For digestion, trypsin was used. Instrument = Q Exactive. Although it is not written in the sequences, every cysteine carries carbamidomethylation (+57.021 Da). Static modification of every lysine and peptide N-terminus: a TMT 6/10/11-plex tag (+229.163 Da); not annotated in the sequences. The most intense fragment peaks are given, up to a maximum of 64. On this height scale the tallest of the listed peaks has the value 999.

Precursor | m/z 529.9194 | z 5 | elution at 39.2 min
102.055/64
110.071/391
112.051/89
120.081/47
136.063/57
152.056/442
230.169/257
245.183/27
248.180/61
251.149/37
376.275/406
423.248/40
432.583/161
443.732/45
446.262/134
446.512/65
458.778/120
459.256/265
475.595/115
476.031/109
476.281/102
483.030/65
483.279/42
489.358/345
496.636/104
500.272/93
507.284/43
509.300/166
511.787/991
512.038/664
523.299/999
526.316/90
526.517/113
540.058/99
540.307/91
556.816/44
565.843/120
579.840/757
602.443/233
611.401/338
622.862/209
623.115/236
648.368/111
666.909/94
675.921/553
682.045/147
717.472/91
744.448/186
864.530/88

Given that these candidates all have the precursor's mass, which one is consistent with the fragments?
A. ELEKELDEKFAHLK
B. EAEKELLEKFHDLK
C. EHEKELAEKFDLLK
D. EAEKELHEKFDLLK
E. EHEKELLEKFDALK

Answer: D
b and y ions matched to peaks: 3 for A, 8 for B, 12 for C, 17 for D and 3 for E.

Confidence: 99%
Fragment annotation:
- b5++, 523.299
- b6++, 579.840
- y7++, 675.921
- y1, 376.275
- imm(H), 110.071
- y2, 489.358
- y6++, 611.401
- intact tag, 230.169
- y3, 602.443
- y8++, 744.448
- b7+++, 432.583
- b11+++, 682.045
- b4++, 458.778
- b8+++, 475.595
- precursor-NH3^5, 526.517
- b7++, 648.368
- y8+++, 496.636
- y4, 717.472
- precursor-H2O^5, 526.316
- y5, 864.530
- imm(E), 102.055
- imm(F), 120.081
- int(LH), 251.149
- y2++, 245.183